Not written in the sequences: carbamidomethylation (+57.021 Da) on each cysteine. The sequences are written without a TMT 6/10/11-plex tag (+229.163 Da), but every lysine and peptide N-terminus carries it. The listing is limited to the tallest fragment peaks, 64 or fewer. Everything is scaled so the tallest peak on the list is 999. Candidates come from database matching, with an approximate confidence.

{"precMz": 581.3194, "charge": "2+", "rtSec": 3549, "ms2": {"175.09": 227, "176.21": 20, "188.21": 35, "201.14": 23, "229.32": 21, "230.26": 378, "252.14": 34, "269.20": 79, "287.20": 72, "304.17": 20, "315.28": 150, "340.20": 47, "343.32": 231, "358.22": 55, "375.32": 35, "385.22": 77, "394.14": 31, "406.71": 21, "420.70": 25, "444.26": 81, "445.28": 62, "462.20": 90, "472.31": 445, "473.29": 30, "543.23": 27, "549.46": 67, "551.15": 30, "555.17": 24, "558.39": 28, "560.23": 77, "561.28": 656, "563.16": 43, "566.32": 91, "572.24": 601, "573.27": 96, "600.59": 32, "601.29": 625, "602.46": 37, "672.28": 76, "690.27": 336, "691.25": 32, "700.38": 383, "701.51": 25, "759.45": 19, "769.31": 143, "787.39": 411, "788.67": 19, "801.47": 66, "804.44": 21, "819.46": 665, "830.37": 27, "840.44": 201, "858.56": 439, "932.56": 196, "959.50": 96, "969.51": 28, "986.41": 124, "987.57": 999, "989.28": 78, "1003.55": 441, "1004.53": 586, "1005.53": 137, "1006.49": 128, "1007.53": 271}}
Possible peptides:
1) IEEVSAER 0.99
Modified residues: only the fixed ones; Calculated mass: 1160.6240 Da; Error: +0.2 ppm; Intensity explained: 68%; Taxon: Paratrimastix pyriformis; Neutral mass: 1160.624 Da; Order not shown by the fragments: none
Assigned peaks: 175.09 -> y1+ | 304.17 -> y2+ | 375.32 -> y3+ | 462.20 -> y4+ | 561.28 -> y5+ | 690.27 -> y6+ | 819.46 -> y7+ | 343.32 -> b1+ | 472.31 -> b2+ | 601.29 -> b3+ | 700.38 -> b4+ | 787.39 -> b5+ | 858.56 -> b6+ | 987.57 -> b7+ | 287.20 -> y2-NH3+ | 358.22 -> y3-NH3+ | 543.23 -> y5-H2O+ | 672.28 -> y6-H2O+ | 769.31 -> b5-H2O+ | 840.44 -> b6-H2O+ | 969.51 -> b7-H2O+ | 315.28 -> a1+ | 444.26 -> a2+ | 759.45 -> a5+ | 959.50 -> a7+ | 572.24 -> p-H2O++ | 473.29 -> b2+ iso1 | 602.46 -> b3+ iso1 | 691.25 -> y6+ iso1 | 701.51 -> b4+ iso1

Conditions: Organism of origin: Paratrimastix pyriformis. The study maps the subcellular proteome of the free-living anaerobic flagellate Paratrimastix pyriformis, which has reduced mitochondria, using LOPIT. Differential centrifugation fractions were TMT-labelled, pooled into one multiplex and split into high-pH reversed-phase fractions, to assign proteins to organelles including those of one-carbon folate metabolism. Conditions of this sample: material: cells; tmt channels: differential centrifugation subcellular fractions (LOPIT). Digestion: trypsin. Setup: Orbitrap Fusion, CID. The fragment scans are low resolution (about ±0.5 m/z).